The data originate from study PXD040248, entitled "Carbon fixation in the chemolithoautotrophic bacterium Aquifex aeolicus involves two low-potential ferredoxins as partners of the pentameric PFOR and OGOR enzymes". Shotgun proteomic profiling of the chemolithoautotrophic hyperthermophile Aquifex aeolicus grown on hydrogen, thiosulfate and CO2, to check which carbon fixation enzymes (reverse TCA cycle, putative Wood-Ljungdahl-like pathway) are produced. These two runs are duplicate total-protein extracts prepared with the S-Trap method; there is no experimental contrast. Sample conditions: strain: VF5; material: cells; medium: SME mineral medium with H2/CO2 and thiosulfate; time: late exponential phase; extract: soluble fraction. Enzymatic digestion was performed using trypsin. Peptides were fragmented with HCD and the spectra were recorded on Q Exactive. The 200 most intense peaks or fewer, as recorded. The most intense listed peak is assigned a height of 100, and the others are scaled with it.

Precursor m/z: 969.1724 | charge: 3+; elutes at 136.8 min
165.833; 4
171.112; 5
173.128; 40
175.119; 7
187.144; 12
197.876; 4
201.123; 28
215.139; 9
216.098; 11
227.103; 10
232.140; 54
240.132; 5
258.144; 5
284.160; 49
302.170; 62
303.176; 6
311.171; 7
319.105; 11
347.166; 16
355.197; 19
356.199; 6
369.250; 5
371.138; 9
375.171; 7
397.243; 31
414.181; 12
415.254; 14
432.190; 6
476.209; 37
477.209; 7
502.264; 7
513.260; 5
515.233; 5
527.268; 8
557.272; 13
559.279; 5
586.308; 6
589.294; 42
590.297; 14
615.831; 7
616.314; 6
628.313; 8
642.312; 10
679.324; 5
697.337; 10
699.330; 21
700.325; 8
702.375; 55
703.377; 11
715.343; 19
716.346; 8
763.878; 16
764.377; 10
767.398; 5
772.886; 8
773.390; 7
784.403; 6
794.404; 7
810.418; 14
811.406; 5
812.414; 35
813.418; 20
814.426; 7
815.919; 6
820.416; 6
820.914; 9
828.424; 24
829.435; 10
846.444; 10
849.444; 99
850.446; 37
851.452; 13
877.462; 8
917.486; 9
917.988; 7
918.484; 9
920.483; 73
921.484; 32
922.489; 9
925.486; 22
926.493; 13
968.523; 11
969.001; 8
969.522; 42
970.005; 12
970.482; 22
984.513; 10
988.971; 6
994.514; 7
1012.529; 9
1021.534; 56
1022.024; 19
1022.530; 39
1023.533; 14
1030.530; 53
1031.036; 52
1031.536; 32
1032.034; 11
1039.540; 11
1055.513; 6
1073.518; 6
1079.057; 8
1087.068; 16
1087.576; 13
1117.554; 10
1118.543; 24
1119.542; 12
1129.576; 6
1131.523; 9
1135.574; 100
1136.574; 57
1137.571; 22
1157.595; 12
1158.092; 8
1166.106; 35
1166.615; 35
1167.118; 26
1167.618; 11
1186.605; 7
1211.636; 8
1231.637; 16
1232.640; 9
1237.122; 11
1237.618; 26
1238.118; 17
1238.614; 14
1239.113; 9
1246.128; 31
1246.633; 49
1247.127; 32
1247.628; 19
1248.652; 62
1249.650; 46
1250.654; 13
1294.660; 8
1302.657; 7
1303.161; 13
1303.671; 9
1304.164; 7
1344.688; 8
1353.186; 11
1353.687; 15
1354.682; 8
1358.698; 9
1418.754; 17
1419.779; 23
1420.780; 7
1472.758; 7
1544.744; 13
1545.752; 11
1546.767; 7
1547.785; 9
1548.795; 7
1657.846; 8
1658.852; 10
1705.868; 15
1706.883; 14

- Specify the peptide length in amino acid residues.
  27 residues in total.

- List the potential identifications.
  SLTLC[Carbamidomethyl]GTLPEKGTEGILNTAFLIEDGR (prob. 99%)

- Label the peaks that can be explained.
  171.112 int(GI) | 173.128 a2 | 175.119 y1 | 187.144 int(LT-28) | 201.123 b2 | 215.139 int(LT) | 216.098 int(NT) | 227.103 int(PE) | 232.140 y2 | 240.132 int(EK-18) | 258.144 int(EK) | 284.160 b3-18 | 302.170 b3 | 303.176 b3 isotope | 319.105 int(C[Carbamidomethyl]GT) | 347.166 y3 | 355.197 int(PEK) | 356.199 int(PEK) isotope | 375.171 int(TLC[Carbamidomethyl]) | 397.243 b4-18 | 415.254 b4 | 432.190 int(TLC[Carbamidomethyl]G) | 476.209 y4 | 477.209 y4 isotope | 502.264 y9-18^2+ | 557.272 b5-18 | 559.279 y10-18^2+ | 589.294 y5 | 590.297 y5 isotope | 615.831 y11-18^2+ | 616.314 y11-17^2+ | 642.312 int(PEKGTE) | 702.375 y6 | 703.377 y6 isotope | 715.343 b7-18 | 716.346 b7-18 isotope | 763.878 b15-18^2+ | 764.377 b15-18^2+ isotope | 772.886 b15^2+ | 773.390 b15^2+ isotope | 815.919 y15-18^2+ | 820.416 b16-18^2+ | 820.914 b16-17^2+ | 828.424 b8-18 | 846.444 b8 | 849.444 y7 | 850.446 y7 isotope | 851.452 y7 2nd isotope | 877.462 b17-17^2+ | 917.486 y17^2+ | 917.988 y17^2+ isotope | 918.484 y17^2+ 2nd isotope | 920.483 y8 | 921.484 y8 isotope | 922.489 y8 2nd isotope | 925.486 b9-18 | 926.493 b9-18 isotope | 984.513 b19-18^2+ | 1021.534 y9 | 1022.530 y9 isotope | 1023.533 y9 2nd isotope | 1030.530 y19^2+ | 1031.036 y19^2+ isotope | 1031.536 y19^2+ 2nd isotope | 1032.034 y19^2+ 3rd isotope | 1087.068 y20^2+ | 1087.576 y20^2+ isotope | 1117.554 y10-18 | 1118.543 y10-17 | 1119.542 y10-17 isotope | 1135.574 y10 | 1136.574 y10 isotope | 1137.571 y10 2nd isotope | 1157.595 y22-17^2+ | 1158.092 y22-17^2+ isotope | 1166.106 y22^2+ | 1166.615 y22^2+ isotope | 1167.118 y22^2+ 2nd isotope | 1167.618 y22^2+ 3rd isotope | 1231.637 y11-17 | 1232.640 y11-17 isotope | 1237.122 y23-18^2+ | 1237.618 y23-17^2+ | 1238.118 y23-17^2+ isotope | 1238.614 y23-17^2+ 2nd isotope | 1239.113 y23-17^2+ 3rd isotope | 1246.128 y23^2+ | 1246.633 y23^2+ isotope | 1247.127 y23^2+ 2nd isotope | 1247.628 y23^2+ 3rd isotope | 1248.652 y11 | 1249.650 y11 isotope | 1250.654 y11 2nd isotope | 1302.657 y24^2+ | 1303.161 y24^2+ isotope | 1303.671 y24^2+ 2nd isotope | 1304.164 y24^2+ 3rd isotope | 1344.688 y25-17^2+ | 1353.186 y25^2+ | 1353.687 y25^2+ isotope | 1358.698 b13 | 1418.754 y13 | 1544.744 b15 | 1545.752 b15 isotope | 1546.767 b15 2nd isotope | 1547.785 y14 | 1548.795 y14 isotope | 1657.846 b16 | 1658.852 b16 isotope | 1705.868 y16 | 1706.883 y16 isotope

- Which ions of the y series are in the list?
  y1, y2, y3, y4, y5, y6, y7, y8, y9, y10, y11, y13, y14, y16, y17, y19, y20, y22, y23, y24 and y25.

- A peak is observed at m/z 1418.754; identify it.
  You are looking at y13 at m/z 1418.754, which corresponds to the last 13 residues (GILNTAFLIEDGR), charge 1+.

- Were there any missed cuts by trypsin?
  1 found, after K11.

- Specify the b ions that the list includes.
  b2, b3, b4, b8, b13, b15 and b16.